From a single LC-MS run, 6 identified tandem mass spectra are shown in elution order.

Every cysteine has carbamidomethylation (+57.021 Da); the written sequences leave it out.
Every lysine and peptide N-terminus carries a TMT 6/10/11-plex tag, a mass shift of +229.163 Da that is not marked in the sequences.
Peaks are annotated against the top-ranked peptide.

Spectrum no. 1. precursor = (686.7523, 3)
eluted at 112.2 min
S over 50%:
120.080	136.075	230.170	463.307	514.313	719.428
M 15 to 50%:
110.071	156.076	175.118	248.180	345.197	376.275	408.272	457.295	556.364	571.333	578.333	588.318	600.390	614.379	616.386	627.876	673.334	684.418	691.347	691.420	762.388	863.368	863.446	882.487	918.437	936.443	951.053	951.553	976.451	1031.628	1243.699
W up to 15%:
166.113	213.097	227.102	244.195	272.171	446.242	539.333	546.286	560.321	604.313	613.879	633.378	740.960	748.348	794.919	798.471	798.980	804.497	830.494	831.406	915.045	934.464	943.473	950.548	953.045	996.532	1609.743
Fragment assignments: y1 +K (376.275) | y2 +S (463.307) | y3 +D (578.333) | y4 +L (691.420) | y5 +L (804.497) | y7 +NL (1031.628) | y9 +PD (1243.699) | b1 +D (345.197) | b3++ +IK (408.272) | b5++ +PD (514.313) | b6++ +N (571.333) | b7++ +L (627.876) | b8++ +L (684.418) | b9++ +L (740.960) | b10++ +D (798.471) | y3-H2O (560.321) | intact tag (230.170)
Assignment: DIKPDNLLLDSK
Posterior probability: 0.99
Lower-ranked matches: none close
Protein match: non-specific serine/threonine protein kinase (STK38, A0ABI7ZQ13) | Protein positions: 212-223 | Neutral mass: 2057.235 Da

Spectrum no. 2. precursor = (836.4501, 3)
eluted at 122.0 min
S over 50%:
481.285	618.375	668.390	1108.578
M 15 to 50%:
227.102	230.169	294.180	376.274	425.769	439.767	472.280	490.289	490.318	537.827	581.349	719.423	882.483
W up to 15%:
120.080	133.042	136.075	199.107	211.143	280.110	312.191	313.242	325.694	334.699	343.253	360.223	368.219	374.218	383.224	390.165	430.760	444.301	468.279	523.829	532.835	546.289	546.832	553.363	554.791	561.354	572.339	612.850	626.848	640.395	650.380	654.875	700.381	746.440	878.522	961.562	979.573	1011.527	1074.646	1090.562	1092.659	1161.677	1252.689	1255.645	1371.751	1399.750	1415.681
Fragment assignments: y1 +K (376.274) | y2 +N (490.318) | y3 +A (561.354) | y4 +G (618.375) | y5 +T (719.423) | y6 +Y (882.483) | y7 +E (1011.527) | y8 +P (1108.578) | y8++ (554.791) | y9 +F (1255.645) | y10 +C (1415.681) | b1 +I (343.253) | b2 +T (444.301) | b4 +HS (668.390) | b4++ (334.699) | b5++ +P (383.224) | b6 +L (878.522) | b6++ (439.767) | b7 +T (979.573) | b7++ (490.289) | b8 +I (1092.659) | b8++ (546.832) | b9 +C (1252.689) | b9++ (626.848) | b10 +F (1399.750) | b10++ (700.381) | y8-H2O (1090.562) | b4-H2O (650.380) | b4-H2O++ (325.694) | b5-H2O++ (374.218) | b6-H2O++ (430.760) | b7-H2O (961.562) | b7-H2O++ (481.285) | b8-H2O (1074.646) | b8-H2O++ (537.827) | a3 (553.363) | a4 (640.395) | internal PE-CO (199.107) | internal PL (211.143) | internal PE (227.102) | internal PLT-H2O (294.180) | internal PLT (312.191) | internal PEY (390.165) | immonium F (120.080) | immonium C(cam) (133.042) | immonium Y (136.075) | intact tag (230.169)
Assignment: ITHSPLTICFPEYTGANK
Posterior probability: 0.99
Lower-ranked matches: none close
Protein match: Guanine nucleotide-binding protein G(i) subunit alpha-2 (GNAI2, A0ABI8ARD0) | Protein positions: 360-377 | Neutral mass: 2506.328 Da

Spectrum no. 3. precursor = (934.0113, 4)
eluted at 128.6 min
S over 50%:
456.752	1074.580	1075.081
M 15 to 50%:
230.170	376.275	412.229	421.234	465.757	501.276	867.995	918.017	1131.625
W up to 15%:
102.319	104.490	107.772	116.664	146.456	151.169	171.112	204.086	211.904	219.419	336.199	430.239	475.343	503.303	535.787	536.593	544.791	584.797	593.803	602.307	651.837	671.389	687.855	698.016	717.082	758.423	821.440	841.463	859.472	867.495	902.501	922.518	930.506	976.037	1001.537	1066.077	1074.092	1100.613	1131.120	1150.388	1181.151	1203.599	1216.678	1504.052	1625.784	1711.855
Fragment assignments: y1 +K (376.275) | y2 +V (475.343) | y6 (922.518) | y11++ (867.495) | y12++ +T (918.017) | y15++ +PTD (1074.580) | y16++ +I (1131.120) | b3 +ATT (503.303) | b5 +PA (671.389) | b6 +S (758.423) | b7 +T (859.472) | b8 +A (930.506) | b9 +A (1001.537) | b11 +SD (1203.599) | b7-H2O (841.463) | intact tag (230.170) | y11++ M+1 (867.995) | y15++ M+1 (1075.081) | y16++ M+1 (1131.625)
Assignment: ATTPASTAASDVAVIPTDTPLKEDNEGFVK
Posterior probability: 0.90
Lower-ranked matches: none close
Protein match: Sperm associated antigen 9 (SPAG9, A0ABI7Y9C1) | Protein positions: 260-289 | Neutral mass: 3732.016 Da

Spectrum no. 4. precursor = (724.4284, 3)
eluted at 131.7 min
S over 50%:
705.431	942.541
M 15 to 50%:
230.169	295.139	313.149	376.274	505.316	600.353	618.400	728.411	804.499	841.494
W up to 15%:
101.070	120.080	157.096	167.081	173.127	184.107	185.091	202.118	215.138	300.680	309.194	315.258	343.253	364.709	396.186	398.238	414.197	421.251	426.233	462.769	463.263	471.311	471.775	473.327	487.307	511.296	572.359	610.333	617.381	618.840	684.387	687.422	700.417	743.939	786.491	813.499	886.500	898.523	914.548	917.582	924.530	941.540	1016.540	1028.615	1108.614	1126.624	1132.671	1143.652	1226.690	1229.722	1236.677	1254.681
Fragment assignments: y1 +K (376.274) | y2 +E (505.316) | y3 +L (618.400) | y4 +S (705.431) | y5 +V (804.499) | y6 +I (917.582) | y8 +SQ (1132.671) | y9 +P (1229.722) | b1 +I (343.253) | b2 +Q (471.311) | b3 +E (600.353) | b4 +Q (728.411) | b5 +L (841.494) | b6 +T (942.541) | b8 +PS (1126.624) | b9 +Q (1254.681) | y2-H2O (487.307) | y4-H2O (687.422) | y5-H2O (786.491) | y7-NH3 (1028.615) | b6-H2O (924.530) | b8-H2O (1108.614) | b9-H2O (1236.677) | a1 (315.258) | a3 (572.359) | a4 (700.417) | a5 (813.499) | a6 (914.548) | a9 (1226.690) | internal PS-CO (157.096) | internal PS-H2O (167.081) | internal PS (185.091) | internal LT (215.138) | internal PSQ-H2O (295.139) | internal PSQ (313.149) | internal TPSQ (414.197) | internal PSQI (426.233) | immonium Q (101.070) | intact tag (230.169)
Assignment: IQEQLTPSQIVSLEK
Posterior probability: 0.99
Lower-ranked matches: none close
Protein match: Transcription factor A, mitochondrial (TFAM, A0ABI7ZCS7) | Protein positions: 158-172 | Neutral mass: 2170.263 Da

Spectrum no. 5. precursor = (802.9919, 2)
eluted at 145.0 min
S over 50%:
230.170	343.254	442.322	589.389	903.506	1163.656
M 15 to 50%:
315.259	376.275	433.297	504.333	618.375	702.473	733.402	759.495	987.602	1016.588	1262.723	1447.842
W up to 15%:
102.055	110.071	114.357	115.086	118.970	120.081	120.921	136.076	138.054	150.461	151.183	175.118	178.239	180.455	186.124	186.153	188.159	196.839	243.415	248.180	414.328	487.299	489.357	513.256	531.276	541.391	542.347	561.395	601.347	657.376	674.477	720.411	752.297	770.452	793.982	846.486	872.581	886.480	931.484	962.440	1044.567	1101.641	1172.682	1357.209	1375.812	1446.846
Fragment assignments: y1 +K (376.275) | y2 +G (433.297) | y3 +A (504.333) | y4 +N (618.375) | y5 +D (733.402) | y6 +L (846.486) | y7 +G (903.506) | y8 +L (1016.588) | y9 +F (1163.656) | y10 +V (1262.723) | b1 +L (343.254) | b2 +V (442.322) | b3 +F (589.389) | b4 +L (702.473) | b5 +G (759.495) | b6 +L (872.581) | b7 +D (987.602) | b8 +N (1101.641) | b9 +A (1172.682) | y4-NH3 (601.347) | y7-NH3 (886.480) | a1 (315.259) | a2 (414.328) | a3 (561.395) | a4 (674.477) | precursor-H2O++ (793.982) | immonium F (120.081) | intact tag (230.170)
Assignment: LVFLGLDNAGK
Posterior probability: 0.99
Lower-ranked matches: none close
Neutral mass: 1603.969 Da

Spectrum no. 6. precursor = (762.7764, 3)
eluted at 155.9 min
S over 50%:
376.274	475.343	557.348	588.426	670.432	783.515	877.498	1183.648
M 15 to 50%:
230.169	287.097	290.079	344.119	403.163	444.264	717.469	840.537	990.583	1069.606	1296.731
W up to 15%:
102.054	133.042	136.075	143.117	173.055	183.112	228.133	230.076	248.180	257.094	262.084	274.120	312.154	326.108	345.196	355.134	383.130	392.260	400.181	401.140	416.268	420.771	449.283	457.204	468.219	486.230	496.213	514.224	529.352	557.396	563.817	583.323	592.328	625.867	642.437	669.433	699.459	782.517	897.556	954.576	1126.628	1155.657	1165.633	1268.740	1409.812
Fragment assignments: y1 +K (376.274) | y2 +V (475.343) | y3 +I (588.426) | y4 +E (717.469) | y5 +C (877.498) | y6 +L (990.583) | b1 +D (345.196) | b2 +V (444.264) | b3 +L (557.348) | b4 +I (670.432) | b5 +L (783.515) | b6 +G (840.537) | b7 +G (897.556) | b8 +G (954.576) | b9 +D (1069.606) | b10 +G (1126.628) | b11 +G (1183.648) | b12 +I (1296.731) | b13 +L (1409.812) | y4-H2O (699.459) | b11-H2O (1165.633) | a2 (416.268) | a3 (529.352) | a4 (642.437) | a11 (1155.657) | a12 (1268.740) | internal GD (173.055) | internal LGG (228.133) | internal GGD (230.076) | internal CE-CO (262.084) | internal LC (274.120) | internal GGGD (287.097) | internal CE (290.079) | internal LCE (403.163) | immonium E (102.054) | immonium C(cam) (133.042) | intact tag (230.169)
Assignment: DVLILGGGDGGILCEIVK
Posterior probability: 0.99
Lower-ranked matches: none close
Protein match: PABS domain-containing protein (SMS, A0ABI7VXD0) | Protein positions: 303-320 | Neutral mass: 2285.307 Da

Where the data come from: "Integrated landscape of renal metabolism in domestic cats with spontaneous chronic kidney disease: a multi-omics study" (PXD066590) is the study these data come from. The sample analysed here came from Felis catus. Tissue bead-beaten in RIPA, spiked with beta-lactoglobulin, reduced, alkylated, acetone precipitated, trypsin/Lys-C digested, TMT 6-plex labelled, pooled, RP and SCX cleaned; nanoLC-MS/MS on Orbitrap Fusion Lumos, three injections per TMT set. Conditions of this sample: material: kidney cortex. Enzyme used for proteolysis: trypsin. The spectra were recorded on Orbitrap Fusion Lumos.